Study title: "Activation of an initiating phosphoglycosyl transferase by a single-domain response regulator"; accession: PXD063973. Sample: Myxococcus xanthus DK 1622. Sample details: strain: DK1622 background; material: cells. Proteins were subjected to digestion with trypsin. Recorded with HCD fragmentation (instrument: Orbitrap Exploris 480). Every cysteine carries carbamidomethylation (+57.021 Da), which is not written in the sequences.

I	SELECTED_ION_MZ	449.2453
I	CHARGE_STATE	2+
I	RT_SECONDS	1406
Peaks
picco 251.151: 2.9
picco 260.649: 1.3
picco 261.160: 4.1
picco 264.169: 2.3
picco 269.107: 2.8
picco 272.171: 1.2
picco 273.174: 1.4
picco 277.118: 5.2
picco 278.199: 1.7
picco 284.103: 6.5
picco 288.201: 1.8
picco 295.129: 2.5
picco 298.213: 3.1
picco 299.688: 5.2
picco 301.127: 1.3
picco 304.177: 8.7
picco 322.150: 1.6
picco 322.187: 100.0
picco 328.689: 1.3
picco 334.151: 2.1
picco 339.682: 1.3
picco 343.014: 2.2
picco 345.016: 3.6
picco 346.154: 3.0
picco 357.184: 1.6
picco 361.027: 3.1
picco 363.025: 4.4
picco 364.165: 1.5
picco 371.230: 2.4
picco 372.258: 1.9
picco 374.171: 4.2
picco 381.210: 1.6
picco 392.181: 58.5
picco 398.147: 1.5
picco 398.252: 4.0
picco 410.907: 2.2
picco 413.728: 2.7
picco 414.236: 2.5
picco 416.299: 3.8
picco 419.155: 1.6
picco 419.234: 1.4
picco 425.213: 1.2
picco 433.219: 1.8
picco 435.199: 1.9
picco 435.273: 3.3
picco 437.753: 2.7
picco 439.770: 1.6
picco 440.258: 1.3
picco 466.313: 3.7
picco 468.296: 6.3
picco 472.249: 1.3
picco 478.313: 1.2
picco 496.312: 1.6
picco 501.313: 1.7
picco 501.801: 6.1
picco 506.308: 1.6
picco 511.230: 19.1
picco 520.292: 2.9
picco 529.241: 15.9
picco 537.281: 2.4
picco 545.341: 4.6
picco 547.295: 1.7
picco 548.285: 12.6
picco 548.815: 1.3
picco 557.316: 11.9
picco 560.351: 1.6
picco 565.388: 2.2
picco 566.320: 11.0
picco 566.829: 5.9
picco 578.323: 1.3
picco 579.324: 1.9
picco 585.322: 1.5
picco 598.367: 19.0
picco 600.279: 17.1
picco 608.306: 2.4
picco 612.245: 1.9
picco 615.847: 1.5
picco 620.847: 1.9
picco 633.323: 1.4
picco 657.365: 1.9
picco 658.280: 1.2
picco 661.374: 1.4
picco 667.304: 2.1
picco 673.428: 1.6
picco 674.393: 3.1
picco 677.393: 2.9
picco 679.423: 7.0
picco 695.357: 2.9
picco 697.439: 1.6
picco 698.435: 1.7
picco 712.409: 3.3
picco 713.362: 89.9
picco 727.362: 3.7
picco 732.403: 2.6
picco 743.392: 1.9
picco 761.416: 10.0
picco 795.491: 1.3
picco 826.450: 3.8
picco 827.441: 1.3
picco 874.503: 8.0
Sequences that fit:
1. AILAHPEF: 99%
PTMs: none
Elemental formula: C43H64N10O11
Precursor mass error: +0.5 ppm
Source protein: Propionyl-CoA carboxylase, alpha subunit (pccA, Q1DDA2)
Protein positions: 425-432
Taxon: Myxococcus xanthus
Measured neutral mass: 896.476 Da
Termini: one end was not made by the enzyme
Order taken from the database: none
Annotated peaks: 277.118 -> y2-H2O; 295.129 -> y2; 298.213 -> b3; 322.187 -> internal LAH; 357.184 -> y6 2+; 374.171 -> y3-H2O; 392.181 -> y3; 413.728 -> y7 2+; 435.199 -> internal AHPE; 435.273 -> internal ILAH; 478.313 -> a5; 506.308 -> b5; 511.230 -> y4-H2O; 529.241 -> y4; 600.279 -> y5; 695.357 -> y6-H2O; 713.362 -> y6; 732.403 -> b7; 826.450 -> y7